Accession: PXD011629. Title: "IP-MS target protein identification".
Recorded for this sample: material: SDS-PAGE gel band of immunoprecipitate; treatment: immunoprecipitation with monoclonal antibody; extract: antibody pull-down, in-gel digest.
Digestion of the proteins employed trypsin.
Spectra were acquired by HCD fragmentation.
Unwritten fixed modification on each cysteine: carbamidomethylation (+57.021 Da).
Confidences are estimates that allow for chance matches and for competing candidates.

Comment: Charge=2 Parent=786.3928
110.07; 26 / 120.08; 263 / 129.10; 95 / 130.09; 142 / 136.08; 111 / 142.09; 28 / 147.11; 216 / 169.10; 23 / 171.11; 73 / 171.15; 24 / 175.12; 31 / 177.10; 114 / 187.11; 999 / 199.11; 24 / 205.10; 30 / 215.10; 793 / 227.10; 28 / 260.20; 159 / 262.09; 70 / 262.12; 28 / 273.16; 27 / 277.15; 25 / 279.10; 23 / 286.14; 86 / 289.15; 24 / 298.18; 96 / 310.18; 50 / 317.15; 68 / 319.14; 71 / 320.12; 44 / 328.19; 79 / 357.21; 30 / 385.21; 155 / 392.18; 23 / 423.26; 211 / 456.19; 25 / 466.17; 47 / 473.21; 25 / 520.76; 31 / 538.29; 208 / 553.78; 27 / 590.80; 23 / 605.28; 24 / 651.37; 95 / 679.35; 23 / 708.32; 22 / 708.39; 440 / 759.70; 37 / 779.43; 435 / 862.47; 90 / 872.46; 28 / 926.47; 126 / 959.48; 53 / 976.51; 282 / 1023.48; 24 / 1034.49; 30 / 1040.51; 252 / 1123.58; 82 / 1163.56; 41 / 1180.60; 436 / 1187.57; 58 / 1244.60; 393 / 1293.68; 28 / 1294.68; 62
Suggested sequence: DVIGFNM(+15.99)AGLDYLK, probability 99%
Matched intensity: 90% | Bond coverage: 12 of 13 | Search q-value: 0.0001 | Order not fixed by the main ion series: D1-V2
Identified fragments:
110.07; 26 n/a / 120.08; 263 imm(F) / 129.10; 95 y1-18 / 130.09; 142 y1-17 / 136.08; 111 imm(Y) / 142.09; 28 n/a / 147.11; 216 y1 / 169.10; 23 n/a / 171.11; 73 internal-IG / 171.15; 24 n/a / 175.12; 31 n/a / 177.10; 114 internal-GF-28 / 187.11; 999 a2 / 199.11; 24 n/a / 205.10; 30 internal-GF / 215.10; 793 b2 / 227.10; 28 n/a / 260.20; 159 y2 / 262.09; 70 internal-NM(+15.99) / 262.12; 28 internal-FN / 273.16; 27 n/a / 277.15; 25 internal-YL / 279.10; 23 internal-DY / 286.14; 86 internal-GLD / 289.15; 24 n/a / 298.18; 96 n/a / 310.18; 50 b3-18 / 317.15; 68 n/a / 319.14; 71 internal-GFN / 320.12; 44 n/a / 328.19; 79 b3 / 357.21; 30 a4 / 385.21; 155 b4 / 392.18; 23 internal-LDY / 423.26; 211 y3 / 456.19; 25 n/a / 466.17; 47 internal-GFNM(+15.99) / 473.21; 25 n/a / 520.76; 31 y9^2+ / 538.29; 208 y4 / 553.78; 27 n/a / 590.80; 23 n/a / 605.28; 24 n/a / 651.37; 95 y5 / 679.35; 23 y12^2+ / 708.32; 22 n/a / 708.39; 440 y6 / 759.70; 37 n/a / 779.43; 435 y7 / 862.47; 90 y8-64 / 872.46; 28 n/a / 926.47; 126 y8 / 959.48; 53 n/a / 976.51; 282 y9-64 / 1023.48; 24 y9-17 / 1034.49; 30 b10 / 1040.51; 252 y9 / 1123.58; 82 y10-64 / 1163.56; 41 n/a / 1180.60; 436 y11-64 / 1187.57; 58 y10 / 1244.60; 393 y11 / 1293.68; 28 y12-64 / 1294.68; 62 n/a